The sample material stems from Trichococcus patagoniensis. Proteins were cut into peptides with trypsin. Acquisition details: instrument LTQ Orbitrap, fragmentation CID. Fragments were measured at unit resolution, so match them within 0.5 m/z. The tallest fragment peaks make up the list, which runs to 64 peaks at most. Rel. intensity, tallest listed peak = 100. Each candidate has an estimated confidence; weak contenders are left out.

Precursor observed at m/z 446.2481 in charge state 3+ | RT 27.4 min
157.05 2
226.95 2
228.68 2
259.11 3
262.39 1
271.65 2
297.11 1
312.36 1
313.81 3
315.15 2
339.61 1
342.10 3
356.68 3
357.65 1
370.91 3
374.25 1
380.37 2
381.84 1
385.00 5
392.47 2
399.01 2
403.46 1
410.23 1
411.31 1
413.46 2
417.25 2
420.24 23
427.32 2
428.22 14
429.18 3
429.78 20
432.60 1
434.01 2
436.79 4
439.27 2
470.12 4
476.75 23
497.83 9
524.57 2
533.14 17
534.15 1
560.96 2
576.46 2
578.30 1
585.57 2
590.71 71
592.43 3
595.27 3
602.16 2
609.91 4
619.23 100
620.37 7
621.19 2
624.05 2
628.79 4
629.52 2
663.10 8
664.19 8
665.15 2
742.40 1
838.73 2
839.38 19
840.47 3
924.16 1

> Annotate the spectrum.
y4²⁺ (271.65), y5²⁺ (315.15), b4 (385.00), y7²⁺ (420.24), y8²⁺ (476.75), y9²⁺ (533.14), y10²⁺ (590.71), b6 (595.27), y11²⁺ (619.23), y7 (839.38), y7+i (840.47)

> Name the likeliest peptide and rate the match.
VGDLIPLSETHR [0.99]

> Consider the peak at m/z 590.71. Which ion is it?
The peak at m/z 590.71 is the ion y10²⁺, which here means the last 10 residues (DLIPLSETHR), charge 2+.

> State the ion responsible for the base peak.
It is y11²⁺ at m/z 619.23: the last 11 residues (GDLIPLSETHR), charge 2+.